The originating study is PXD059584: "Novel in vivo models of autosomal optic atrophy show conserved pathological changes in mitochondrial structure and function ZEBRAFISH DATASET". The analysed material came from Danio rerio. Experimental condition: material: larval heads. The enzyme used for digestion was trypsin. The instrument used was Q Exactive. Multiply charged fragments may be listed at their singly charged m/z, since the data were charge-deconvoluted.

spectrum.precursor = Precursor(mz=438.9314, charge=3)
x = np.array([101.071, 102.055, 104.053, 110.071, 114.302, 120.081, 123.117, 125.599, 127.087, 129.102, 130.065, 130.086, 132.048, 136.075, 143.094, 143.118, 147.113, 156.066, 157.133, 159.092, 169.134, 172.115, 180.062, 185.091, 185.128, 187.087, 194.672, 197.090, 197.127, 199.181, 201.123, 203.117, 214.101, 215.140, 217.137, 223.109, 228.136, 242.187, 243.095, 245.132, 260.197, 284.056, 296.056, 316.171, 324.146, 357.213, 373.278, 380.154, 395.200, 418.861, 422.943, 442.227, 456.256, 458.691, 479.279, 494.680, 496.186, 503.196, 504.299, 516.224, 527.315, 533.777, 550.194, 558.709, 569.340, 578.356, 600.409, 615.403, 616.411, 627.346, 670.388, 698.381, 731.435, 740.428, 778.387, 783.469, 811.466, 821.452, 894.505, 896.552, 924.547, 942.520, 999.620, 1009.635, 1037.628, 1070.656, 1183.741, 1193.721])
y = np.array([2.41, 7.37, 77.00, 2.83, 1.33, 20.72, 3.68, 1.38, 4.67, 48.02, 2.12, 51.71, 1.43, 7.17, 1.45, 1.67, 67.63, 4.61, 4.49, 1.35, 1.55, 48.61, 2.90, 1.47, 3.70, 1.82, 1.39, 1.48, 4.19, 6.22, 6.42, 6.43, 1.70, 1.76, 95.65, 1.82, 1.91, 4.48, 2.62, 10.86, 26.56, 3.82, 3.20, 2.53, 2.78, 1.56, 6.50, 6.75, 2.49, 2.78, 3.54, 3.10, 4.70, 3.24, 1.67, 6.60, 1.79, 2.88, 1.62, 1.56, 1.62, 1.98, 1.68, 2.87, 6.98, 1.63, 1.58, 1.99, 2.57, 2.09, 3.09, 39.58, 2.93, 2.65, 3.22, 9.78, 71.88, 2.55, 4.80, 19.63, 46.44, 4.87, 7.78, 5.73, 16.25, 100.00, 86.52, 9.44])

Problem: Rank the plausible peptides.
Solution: MLALRDIELLK (prob. 0.99)

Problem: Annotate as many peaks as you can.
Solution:
  102.06 imm. E
  104.05 imm. M
  129.10 y1-H2O
  130.09 y1-NH3
  147.11 y1
  157.13 int. LA-CO
  185.13 int. LA
  217.14 a2
  242.19 y2-H2O
  245.13 b2
  260.20 y2
  316.17 b3
  373.28 y3
  456.26 int. ALRD
  527.32 y9-NH3++
  615.40 y5
  999.62 y8
  1070.66 y9
  1183.74 y10

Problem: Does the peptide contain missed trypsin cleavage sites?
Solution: 1 altogether: after R5.

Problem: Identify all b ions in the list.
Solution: b2 and b3.

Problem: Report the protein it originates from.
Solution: Vitellogenin 3, phosvitinless isoform X1 (vtg3, A0AC58GPD5), residues 268 to 278.